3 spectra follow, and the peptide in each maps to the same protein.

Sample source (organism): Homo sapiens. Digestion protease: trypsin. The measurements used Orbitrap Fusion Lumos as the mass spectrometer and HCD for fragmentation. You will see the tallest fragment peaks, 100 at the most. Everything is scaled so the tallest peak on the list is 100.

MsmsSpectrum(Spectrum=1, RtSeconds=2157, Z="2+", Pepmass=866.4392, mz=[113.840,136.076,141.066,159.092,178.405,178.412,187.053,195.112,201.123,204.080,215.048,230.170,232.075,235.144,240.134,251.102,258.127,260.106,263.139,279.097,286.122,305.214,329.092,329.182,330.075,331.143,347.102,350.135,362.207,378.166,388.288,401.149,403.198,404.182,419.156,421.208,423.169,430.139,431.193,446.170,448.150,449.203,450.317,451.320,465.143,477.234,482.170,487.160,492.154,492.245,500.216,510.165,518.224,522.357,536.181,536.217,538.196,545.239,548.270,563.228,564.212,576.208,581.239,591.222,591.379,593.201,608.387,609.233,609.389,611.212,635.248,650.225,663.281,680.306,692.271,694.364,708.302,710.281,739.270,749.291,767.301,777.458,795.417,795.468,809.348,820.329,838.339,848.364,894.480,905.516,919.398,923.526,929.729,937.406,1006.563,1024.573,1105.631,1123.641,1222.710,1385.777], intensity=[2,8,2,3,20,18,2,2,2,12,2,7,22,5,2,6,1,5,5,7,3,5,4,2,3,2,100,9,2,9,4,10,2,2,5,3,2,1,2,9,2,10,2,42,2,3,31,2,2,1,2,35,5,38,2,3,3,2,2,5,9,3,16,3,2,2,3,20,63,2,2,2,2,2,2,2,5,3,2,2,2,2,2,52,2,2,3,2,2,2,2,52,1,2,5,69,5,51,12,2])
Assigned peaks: 451.320 [y1], 522.357 [y2], 609.389 [y3], 795.468 [y4], 923.526 [y6], 1024.573 [y7], 1123.641 [y8], 1222.710 [y9], 1385.777 [y10], 232.075 [b2], 347.102 [b3], 510.165 [b4], 609.233 [b5], 708.302 [b6], 809.348 [b7], 937.406 [b9], 591.379 [y3-H2O], 777.458 [y4-H2O], 905.516 [y6-H2O], 1006.563 [y7-H2O], 1105.631 [y8-H2O], 329.092 [b3-H2O], 492.154 [b4-H2O], 591.222 [b5-H2O], 848.364 [b8-H2O], 919.398 [b9-H2O], 204.080 [a2], 482.170 [a4], 581.239 [a5], 680.306 [a6], 201.123 [int. VT], 235.144 [int. YV-CO], 251.102 [int. DY-CO], 263.139 [int. YV], 279.097 [int. DY], 329.182 [int. VTGA], 350.135 [int. ADY], 362.207 [int. YVV], 378.166 [int. DYV], 449.203 [int. ADYV], 477.234 [int. DYVV], 136.076 [immonium Y], 159.092 [immonium W], 305.214 [tag ion]
Possible peptides:
1. C(+57.02)ADYVVTGAWSAK(+304.21) [0.99]

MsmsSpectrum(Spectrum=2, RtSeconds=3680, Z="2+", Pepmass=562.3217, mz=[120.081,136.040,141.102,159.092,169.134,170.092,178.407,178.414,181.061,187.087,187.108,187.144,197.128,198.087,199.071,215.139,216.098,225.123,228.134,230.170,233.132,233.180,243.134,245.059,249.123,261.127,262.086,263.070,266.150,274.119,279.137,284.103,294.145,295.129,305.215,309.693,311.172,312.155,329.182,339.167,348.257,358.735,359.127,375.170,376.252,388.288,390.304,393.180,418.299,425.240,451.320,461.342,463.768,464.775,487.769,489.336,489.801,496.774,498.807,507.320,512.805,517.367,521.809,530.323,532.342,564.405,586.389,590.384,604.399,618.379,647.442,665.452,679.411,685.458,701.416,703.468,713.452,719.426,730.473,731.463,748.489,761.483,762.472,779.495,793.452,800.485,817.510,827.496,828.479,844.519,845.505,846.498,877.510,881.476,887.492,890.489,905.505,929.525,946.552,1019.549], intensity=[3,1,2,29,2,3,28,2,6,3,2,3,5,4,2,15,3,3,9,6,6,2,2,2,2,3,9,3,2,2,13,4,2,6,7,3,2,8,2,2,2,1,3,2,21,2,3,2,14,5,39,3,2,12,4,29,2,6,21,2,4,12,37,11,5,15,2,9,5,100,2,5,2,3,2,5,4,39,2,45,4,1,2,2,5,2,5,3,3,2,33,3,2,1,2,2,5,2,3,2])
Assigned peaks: 279.137 [y2], 393.180 [y3], 376.252 [b1], 489.336 [b2], 618.379 [b3], 731.463 [b4], 845.505 [b5], 215.139 [y2-CH4SO], 261.127 [y2-H2O], 329.182 [y3-CH4SO], 375.170 [y3-H2O], 713.452 [b4-H2O], 827.496 [b5-H2O], 828.479 [b5-NH3], 348.257 [a1], 461.342 [a2], 590.384 [a3], 703.468 [a4], 817.510 [a5], 530.323 [p-CH4SO++], 305.215 [tag ion]
Possible peptides:
1. (+304.21)-ALELNM(+15.99)L [0.95]

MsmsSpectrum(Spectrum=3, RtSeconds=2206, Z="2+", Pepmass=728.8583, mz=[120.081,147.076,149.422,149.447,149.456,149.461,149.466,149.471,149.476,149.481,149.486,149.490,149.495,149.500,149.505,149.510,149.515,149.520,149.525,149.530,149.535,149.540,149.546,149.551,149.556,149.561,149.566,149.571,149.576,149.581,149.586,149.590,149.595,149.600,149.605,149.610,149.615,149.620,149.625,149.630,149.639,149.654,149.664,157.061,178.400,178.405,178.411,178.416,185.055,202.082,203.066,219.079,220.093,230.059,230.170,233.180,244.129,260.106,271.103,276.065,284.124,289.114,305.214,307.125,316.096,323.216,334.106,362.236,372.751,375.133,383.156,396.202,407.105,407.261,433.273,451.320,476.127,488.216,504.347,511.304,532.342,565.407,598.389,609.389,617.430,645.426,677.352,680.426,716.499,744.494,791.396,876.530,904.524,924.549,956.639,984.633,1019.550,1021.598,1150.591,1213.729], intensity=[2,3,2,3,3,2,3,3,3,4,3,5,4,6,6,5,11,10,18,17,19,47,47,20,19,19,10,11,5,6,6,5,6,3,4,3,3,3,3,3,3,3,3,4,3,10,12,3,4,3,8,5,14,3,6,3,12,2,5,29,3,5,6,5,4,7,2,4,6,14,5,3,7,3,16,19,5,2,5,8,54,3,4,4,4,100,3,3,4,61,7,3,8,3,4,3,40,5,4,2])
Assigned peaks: 220.093 [y2], 307.125 [y3], 362.236 [b1], 433.273 [b2], 532.342 [b3], 645.426 [b4], 744.494 [b5], 904.524 [b6], 1019.550 [b7], 1150.591 [b8], 202.082 [y2-H2O], 203.066 [y2-NH3], 289.114 [y3-H2O], 504.347 [a3], 617.430 [a4], 716.499 [a5], 876.530 [a6], 316.096 [int. DMS-H2O], 334.106 [int. DMS], 375.133 [int. VC(+57.02)D], 407.105 [int. C(+57.02)DM], 488.216 [int. LVC(+57.02)D], 305.214 [tag ion]
Possible peptides:
1. (+304.21)-GAVLVC(+57.02)DMSSN [0.99]

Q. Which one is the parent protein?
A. Phosphoserine aminotransferase (PSAT1, Q9Y617).

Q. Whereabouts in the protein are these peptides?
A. CADYVVTGAWSAK (98-110), GAVLVCDMSSN (170-180), ALELNML (324-330).

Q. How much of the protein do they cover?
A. The covered part amounts to 31 of 370 residues (8%).